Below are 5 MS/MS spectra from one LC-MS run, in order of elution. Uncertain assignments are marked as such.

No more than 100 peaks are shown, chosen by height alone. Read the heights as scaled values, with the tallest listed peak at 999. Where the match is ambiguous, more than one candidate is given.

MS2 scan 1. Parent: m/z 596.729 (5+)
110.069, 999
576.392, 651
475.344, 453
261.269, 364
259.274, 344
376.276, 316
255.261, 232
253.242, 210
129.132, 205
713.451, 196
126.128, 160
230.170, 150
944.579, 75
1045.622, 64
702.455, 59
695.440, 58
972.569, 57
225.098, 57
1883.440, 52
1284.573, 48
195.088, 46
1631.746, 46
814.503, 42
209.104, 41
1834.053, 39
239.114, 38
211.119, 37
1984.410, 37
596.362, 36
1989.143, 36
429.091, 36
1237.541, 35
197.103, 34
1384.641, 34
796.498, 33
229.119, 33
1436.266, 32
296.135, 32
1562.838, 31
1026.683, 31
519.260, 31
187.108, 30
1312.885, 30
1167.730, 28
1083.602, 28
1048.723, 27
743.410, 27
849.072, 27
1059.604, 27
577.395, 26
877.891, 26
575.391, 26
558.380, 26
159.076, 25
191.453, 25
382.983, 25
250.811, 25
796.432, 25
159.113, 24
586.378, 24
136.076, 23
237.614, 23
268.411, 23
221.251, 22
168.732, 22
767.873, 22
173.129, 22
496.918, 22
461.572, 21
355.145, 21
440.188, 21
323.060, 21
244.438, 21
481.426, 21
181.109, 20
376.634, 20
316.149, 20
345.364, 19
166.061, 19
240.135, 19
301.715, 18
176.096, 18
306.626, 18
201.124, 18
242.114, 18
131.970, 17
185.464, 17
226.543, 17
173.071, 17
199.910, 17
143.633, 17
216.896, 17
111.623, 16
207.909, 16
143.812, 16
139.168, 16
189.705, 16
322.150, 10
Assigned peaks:
| m/z | ion |
|---|---|
| 110.069 | Imm-H |
| 576.392 | y3 |
| 475.344 | y2 |
| 376.276 | y1 |
| 129.132 | tag reporter |
| 713.451 | y4 |
| 126.128 | tag reporter |
| 230.170 | whole tag |
| 944.579 | b4 |
| 1045.622 | b5 |
| 702.455 | b2 |
| 695.440 | y4-H2O |
| 972.569 | y7 |
| 225.098 | int SH |
| 195.088 | int HG |
| 814.503 | y5 |
| 209.104 | int HA |
| 239.114 | int TH |
| 211.119 | int TH-CO |
| 197.103 | int SH-CO |
| 229.119 | int DI |
| 296.135 | int THG |
| 187.108 | int SV |
| 1083.602 | y8-H2O |
| 577.395 | y3 isotope |
| 558.380 | y3-H2O |
| 159.076 | int GT |
| 159.113 | int SV-CO |
| 173.129 | int TV-CO |
| 181.109 | int HA-CO |
| 316.149 | int SVE |
| 201.124 | int TV |
Best hit: [+229.1629]-K[+229.1629]DIETHGGTSHASVEGTTHTVK[+229.1629]
Reliability: 90%
Not ruled out: -
Mods: a TMT 6/10/11-plex tag on the N-terminus, a TMT 6/10/11-plex tag on K1 and a TMT 6/10/11-plex tag on K22
Formula: C119[13C]12H214N33[15N]3O42
Protein's organism: Mytilus galloprovincialis

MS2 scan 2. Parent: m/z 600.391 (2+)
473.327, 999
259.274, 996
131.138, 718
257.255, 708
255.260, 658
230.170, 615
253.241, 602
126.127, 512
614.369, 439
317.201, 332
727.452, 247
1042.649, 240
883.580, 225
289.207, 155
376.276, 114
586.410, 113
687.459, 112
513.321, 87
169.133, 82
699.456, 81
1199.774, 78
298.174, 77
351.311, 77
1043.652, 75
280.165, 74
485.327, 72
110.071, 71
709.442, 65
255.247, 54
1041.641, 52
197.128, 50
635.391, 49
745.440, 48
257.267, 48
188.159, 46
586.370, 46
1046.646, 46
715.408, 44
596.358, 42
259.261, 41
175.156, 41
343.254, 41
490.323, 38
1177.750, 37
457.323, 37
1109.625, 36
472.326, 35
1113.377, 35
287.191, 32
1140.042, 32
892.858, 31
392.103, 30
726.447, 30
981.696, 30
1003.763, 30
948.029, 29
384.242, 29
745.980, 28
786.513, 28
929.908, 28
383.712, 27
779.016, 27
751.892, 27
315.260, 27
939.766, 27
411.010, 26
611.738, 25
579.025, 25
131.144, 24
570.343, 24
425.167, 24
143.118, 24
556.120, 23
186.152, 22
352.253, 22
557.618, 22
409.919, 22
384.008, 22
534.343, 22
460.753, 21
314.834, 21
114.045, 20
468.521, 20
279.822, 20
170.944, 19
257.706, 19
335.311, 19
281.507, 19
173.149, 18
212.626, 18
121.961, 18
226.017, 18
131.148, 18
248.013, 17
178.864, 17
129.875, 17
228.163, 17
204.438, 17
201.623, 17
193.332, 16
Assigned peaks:
| m/z | ion |
|---|---|
| 473.327 | y2 |
| 131.138 | tag reporter |
| 230.170 | whole tag |
| 126.127 | tag reporter |
| 614.369 | b4 |
| 317.201 | b1 |
| 727.452 | b5 |
| 883.580 | y6 |
| 289.207 | a1 |
| 376.276 | y1 |
| 586.410 | y3 |
| 687.459 | y4 |
| 513.321 | b3 |
| 699.456 | a5 |
| 1199.774 | p |
| 298.174 | int PVT |
| 280.165 | int PVT-H2O |
| 485.327 | a3 |
| 709.442 | b5-H2O |
| 586.370 | a4 |
| 596.358 | b4-H2O |
| 131.144 | tag reporter |
| 131.148 | tag reporter |
Best hit: [+229.1629]-SPVTIPK[+229.1629]
Reliability: 90%
Not ruled out: -
Mods: a TMT 6/10/11-plex tag on the N-terminus and a TMT 6/10/11-plex tag on K7
Formula: C50[13C]8H100N10[15N]2O14
Protein's organism: Mytilus galloprovincialis

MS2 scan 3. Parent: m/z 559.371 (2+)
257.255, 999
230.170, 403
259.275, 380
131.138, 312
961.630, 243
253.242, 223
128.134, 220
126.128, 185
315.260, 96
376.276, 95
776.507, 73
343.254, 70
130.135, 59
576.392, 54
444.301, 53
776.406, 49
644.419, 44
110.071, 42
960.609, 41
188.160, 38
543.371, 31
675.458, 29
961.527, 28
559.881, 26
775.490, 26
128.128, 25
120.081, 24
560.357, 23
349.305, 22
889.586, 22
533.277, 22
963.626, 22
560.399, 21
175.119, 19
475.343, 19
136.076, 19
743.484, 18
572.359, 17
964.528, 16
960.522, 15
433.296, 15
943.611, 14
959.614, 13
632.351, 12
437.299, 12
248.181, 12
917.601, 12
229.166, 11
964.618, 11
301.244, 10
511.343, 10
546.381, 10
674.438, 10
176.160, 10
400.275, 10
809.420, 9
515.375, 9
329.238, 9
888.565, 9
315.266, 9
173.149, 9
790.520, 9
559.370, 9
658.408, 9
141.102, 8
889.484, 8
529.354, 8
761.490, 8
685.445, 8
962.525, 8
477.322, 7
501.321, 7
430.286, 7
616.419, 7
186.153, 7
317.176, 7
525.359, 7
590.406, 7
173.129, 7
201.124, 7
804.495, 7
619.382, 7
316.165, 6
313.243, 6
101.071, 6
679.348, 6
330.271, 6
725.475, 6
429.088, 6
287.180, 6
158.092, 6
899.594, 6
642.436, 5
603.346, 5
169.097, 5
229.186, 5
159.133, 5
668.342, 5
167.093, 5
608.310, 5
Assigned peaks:
| m/z | ion |
|---|---|
| 230.170 | whole tag |
| 131.138 | tag reporter |
| 128.134 | tag reporter |
| 126.128 | tag reporter |
| 315.260 | a1 |
| 376.276 | y1 |
| 343.254 | b1 |
| 130.135 | tag reporter |
| 444.301 | b2 |
| 775.490 | y6 |
| 128.128 | tag reporter |
| 572.359 | b4 |
| 433.296 | y2 |
| 546.381 | y3 |
| 674.438 | y5 |
| 559.370 | p++ |
| 529.354 | y3-NH3 |
| 685.445 | b5 |
| 501.321 | b3 |
Best hit: [+229.1629]-ITGALGK[+229.1629]
Reliability: 65%
Not ruled out: -

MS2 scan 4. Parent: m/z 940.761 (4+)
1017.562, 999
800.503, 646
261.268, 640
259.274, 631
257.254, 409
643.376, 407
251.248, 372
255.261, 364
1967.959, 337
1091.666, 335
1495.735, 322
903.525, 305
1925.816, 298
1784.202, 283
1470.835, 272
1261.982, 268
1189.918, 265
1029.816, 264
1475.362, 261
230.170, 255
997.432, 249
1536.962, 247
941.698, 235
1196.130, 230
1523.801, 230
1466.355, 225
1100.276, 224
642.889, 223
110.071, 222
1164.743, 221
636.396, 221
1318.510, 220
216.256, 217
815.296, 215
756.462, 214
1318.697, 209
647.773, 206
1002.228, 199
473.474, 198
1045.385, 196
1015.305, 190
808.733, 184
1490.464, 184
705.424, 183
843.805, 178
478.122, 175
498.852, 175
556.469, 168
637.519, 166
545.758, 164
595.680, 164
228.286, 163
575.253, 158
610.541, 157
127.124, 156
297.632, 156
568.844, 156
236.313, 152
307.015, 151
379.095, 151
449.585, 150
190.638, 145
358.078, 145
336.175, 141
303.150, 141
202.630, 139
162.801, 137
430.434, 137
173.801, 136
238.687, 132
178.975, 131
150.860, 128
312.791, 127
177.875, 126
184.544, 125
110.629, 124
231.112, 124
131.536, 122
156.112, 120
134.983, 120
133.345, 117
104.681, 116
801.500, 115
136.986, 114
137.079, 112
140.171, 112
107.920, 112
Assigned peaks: none
Best hit: none found

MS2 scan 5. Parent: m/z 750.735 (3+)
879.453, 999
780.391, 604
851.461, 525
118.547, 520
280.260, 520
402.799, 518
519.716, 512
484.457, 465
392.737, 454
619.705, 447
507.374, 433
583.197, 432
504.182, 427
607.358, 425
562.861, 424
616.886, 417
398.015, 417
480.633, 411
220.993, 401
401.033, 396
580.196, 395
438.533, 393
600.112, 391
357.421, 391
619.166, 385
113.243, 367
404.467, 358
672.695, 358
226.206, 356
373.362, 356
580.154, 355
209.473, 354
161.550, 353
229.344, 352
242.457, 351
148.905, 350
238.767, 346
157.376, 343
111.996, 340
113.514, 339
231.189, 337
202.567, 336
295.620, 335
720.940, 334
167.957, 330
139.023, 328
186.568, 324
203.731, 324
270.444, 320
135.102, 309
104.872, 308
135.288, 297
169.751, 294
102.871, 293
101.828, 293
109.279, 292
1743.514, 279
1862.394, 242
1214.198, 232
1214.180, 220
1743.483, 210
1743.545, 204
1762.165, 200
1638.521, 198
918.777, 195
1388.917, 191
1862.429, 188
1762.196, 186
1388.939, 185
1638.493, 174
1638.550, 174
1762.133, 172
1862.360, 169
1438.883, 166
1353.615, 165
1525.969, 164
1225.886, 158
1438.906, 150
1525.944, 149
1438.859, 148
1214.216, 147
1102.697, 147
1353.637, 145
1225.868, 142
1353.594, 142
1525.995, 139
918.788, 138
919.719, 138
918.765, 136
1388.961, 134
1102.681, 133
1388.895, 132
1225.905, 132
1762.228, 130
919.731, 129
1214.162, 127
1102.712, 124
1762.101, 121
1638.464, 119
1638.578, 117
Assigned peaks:
| m/z | ion |
|---|---|
| 879.453 | b5 |
| 780.391 | b4 |
| 851.461 | a5 |
| 607.358 | y4 |
Best hit: [+229.1629]-IC[+57.0215]YNVLLEDFFGK[+229.1629]SS
Reliability: 25%
Not ruled out: -

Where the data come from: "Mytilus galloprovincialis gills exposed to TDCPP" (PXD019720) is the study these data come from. In terms of species, the sample is from Mytilus galloprovincialis. Sample conditions: run type: fraction series; material: gills; mixed conditions: control, solvent control (acetone) and TDCPP 10 µg/L at 7 and 28 days; extract: high pH reversed-phase peptide fraction; fraction: fraction 7. Protease used: trypsin. Measured on LTQ Orbitrap Elite.